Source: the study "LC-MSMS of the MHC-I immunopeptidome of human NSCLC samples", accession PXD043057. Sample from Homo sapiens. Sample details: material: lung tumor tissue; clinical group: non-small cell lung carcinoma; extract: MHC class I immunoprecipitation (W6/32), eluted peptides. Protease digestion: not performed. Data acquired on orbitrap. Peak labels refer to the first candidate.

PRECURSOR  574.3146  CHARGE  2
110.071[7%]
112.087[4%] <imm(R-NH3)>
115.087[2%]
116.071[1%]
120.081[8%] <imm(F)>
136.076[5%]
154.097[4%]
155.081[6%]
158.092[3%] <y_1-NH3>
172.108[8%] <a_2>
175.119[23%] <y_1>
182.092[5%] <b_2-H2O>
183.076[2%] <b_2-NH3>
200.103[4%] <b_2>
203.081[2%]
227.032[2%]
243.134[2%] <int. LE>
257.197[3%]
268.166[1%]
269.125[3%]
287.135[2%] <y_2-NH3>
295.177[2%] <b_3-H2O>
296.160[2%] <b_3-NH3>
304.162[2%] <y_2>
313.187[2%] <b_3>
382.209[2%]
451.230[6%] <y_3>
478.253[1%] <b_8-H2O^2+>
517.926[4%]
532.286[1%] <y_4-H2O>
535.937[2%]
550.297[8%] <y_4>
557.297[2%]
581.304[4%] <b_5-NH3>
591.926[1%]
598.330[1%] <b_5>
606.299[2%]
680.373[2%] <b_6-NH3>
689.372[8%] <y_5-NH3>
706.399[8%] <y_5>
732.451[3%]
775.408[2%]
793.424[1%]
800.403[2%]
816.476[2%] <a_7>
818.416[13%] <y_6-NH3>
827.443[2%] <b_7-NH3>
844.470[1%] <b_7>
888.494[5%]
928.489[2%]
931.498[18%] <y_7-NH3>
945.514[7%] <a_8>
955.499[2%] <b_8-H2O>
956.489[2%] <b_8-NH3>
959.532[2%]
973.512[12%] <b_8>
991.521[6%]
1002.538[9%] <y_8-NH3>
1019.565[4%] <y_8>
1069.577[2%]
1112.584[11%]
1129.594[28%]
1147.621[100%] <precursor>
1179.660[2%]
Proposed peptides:
* QALERVFER [almost certain, 99%]
PTMs: none | Molecular formula: C50H82N16O15 | Calculated mass: 1146.6146 Da | Error: +0.1 ppm | Explained intensity: 71% | Bonds covered: 8 of 8 | Neutral mass: 1146.615 Da | Stretches of unproven order: none